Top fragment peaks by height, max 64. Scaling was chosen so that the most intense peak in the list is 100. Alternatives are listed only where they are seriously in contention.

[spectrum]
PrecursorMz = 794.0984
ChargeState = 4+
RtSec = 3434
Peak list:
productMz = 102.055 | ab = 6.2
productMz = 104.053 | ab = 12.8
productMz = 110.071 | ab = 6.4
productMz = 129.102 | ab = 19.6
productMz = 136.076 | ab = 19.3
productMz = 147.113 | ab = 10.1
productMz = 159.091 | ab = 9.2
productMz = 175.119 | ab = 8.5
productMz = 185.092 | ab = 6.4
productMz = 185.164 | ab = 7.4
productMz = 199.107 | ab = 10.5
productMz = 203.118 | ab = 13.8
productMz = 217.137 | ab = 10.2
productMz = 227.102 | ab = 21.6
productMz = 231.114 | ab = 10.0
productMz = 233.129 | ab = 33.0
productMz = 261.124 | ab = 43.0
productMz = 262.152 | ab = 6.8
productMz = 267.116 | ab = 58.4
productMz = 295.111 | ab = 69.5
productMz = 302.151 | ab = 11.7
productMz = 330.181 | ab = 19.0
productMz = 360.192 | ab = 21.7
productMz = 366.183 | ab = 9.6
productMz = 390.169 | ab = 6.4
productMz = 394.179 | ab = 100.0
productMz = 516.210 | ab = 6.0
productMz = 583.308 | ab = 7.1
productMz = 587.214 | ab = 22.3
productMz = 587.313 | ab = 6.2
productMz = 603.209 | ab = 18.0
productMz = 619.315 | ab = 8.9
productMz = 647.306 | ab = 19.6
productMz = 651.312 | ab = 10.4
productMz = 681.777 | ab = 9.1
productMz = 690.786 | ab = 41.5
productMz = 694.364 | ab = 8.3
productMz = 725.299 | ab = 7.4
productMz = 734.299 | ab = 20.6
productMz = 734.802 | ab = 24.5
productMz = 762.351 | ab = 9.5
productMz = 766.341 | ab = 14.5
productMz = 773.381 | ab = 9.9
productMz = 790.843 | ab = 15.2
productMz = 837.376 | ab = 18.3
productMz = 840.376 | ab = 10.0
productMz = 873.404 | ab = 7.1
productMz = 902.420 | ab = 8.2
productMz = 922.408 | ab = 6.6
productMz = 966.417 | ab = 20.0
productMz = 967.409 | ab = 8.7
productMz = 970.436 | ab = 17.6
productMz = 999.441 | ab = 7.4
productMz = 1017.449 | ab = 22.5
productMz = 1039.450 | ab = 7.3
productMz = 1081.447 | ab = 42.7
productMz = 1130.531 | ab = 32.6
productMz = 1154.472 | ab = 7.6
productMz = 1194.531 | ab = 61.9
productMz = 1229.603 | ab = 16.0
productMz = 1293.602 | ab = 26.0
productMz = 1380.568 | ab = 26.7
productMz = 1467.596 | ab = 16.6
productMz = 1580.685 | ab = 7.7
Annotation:
102.055 → imm E
104.053 → imm M
110.071 → imm H
129.102 → y1-H2O
136.076 → imm Y
147.113 → y1
233.129 → a2
261.124 → b2
360.192 → int. PYV
390.169 → b3
516.210 → b5-H2O
583.308 → b6-CH4SO
619.315 → a6
647.306 → b6
690.786 → y12-H2O++
694.364 → y6-H2O
734.299 → y13-H2O++
734.802 → y13-NH3++
790.843 → y14-H2O++
840.376 → y15-H2O++
873.404 → b8
922.408 → y16-NH3++
970.436 → y17-H2O++
1039.450 → y9-H2O
1154.472 → y10-H2O
1380.568 → y12-H2O
1467.596 → y13-H2O
1580.685 → y14-H2O
Leading candidate: M(ox)LESGLPEMN(-nh3)DPYVLSPEDDDDHQKDGK
How sure: 35%
Other possibilities: none of these (confidence 65%)

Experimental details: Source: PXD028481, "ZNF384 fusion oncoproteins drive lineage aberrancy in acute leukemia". In terms of species, the sample is from Homo sapiens. The enzyme used for digestion was trypsin. How were the spectra acquired? On Q Exactive, using HCD.